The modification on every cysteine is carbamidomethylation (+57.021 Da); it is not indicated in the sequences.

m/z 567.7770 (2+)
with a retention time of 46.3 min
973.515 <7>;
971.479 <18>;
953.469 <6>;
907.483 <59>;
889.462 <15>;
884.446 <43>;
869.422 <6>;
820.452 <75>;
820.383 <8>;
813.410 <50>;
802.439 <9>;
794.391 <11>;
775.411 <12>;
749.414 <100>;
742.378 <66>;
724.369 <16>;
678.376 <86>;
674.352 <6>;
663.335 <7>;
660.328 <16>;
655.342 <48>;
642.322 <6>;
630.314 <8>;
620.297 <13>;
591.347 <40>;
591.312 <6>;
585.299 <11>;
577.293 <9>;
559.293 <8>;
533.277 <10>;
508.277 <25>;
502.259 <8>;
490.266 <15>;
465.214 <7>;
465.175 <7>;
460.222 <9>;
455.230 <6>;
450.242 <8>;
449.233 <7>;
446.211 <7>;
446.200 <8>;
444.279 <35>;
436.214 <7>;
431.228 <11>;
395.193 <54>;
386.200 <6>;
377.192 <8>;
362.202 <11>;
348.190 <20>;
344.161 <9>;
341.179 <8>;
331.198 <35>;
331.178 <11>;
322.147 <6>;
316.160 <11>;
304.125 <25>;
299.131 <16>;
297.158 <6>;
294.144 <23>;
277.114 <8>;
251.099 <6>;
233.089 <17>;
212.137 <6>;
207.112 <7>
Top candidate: YSAASFLTM(+15.99)K
ID confidence: confident
Error: -2.9 ppm | Matched intensity: 69% | Bonds covered: 8 of 9 | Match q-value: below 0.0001 | Precursor neutral mass: 1133.539 Da
What each peak is: y7-CH4SO = 749.414, y6-CH4SO = 678.376, y8-CH4SO = 820.452, y6 = 742.378, y9-CH4SO = 907.483, y3 = 395.193, y7 = 813.410, y5 = 655.342, y8 = 884.446, y5-CH4SO = 591.347, y4-CH4SO = 444.279, b3-H2O = 304.125, y4 = 508.277, y2 = 294.144, internal SFL = 348.190, y9 = 971.479, b2-H2O = 233.089, y6-H2O = 724.369, y4-H2O = 490.266, internal FLT = 362.202, y2-NH3 = 277.114, internal SFLT = 449.233, y9-H2O = 953.469, b2 = 251.099

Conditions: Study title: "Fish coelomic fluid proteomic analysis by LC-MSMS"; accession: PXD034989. Protease used: trypsin. What were the spectra measured on? timsTOF Pro.